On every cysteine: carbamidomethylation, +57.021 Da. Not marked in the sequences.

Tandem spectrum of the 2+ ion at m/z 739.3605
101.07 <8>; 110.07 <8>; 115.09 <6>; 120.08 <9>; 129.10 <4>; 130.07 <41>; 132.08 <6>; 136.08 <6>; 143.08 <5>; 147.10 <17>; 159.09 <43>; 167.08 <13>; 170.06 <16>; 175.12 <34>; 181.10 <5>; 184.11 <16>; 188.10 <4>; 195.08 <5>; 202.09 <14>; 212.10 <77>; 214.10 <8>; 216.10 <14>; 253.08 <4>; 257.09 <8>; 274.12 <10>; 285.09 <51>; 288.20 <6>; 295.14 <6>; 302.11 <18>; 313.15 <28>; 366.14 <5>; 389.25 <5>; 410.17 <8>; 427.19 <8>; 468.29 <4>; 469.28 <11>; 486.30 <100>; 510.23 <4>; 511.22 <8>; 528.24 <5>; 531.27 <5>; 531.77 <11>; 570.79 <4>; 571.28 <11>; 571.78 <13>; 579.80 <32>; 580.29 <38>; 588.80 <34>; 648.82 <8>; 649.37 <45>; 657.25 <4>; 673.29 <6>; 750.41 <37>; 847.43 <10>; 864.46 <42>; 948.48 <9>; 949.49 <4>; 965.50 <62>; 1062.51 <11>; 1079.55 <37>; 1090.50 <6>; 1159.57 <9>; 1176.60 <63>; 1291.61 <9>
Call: WDPNTNTYPTLR
Probability correct: 0.99
PTMs: none | Chemical formula: C66H96N18O21 | Monoisotopic mass: 1476.6997 Da | Intensity explained: 73% | Cleavages seen: 11 of 11 | Precursor neutral mass: 1476.706 Da | Order not fixed by the main ion series: none
Ions assigned:
175.12,y1 +R
288.20,y2 +L
389.25,y3 +T
486.30,y4 +P
649.37,y5 +Y
750.41,y6 +T
864.46,y7 +N
965.50,y8 +T
1079.55,y9 +N
1176.60,y10 +P
588.80,y10(2+)
1291.61,y11 +D
302.11,b2 +WD
468.29,y4-18
469.28,y4-17
847.43,y7-17
948.48,y8-17
1062.51,y9-17
531.27,y9-18(2+)
531.77,y9-17(2+)
1159.57,y10-17
579.80,y10-18(2+)
580.29,y10-17(2+)
274.12,a2
184.11,internal PN-28
188.10,internal NT-28
212.10,internal PN
216.10,internal NT
295.14,internal PNT-18
313.15,internal PNT
427.19,internal PNTN
528.24,internal PNTNT
136.08,imm. Y
159.09,imm. W

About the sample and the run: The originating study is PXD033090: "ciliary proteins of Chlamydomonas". The sample analysed here came from Chlamydomonas reinhardtii. Digestion of the proteins employed trypsin. Fragmentation by HCD; spectra measured on Q Exactive HF.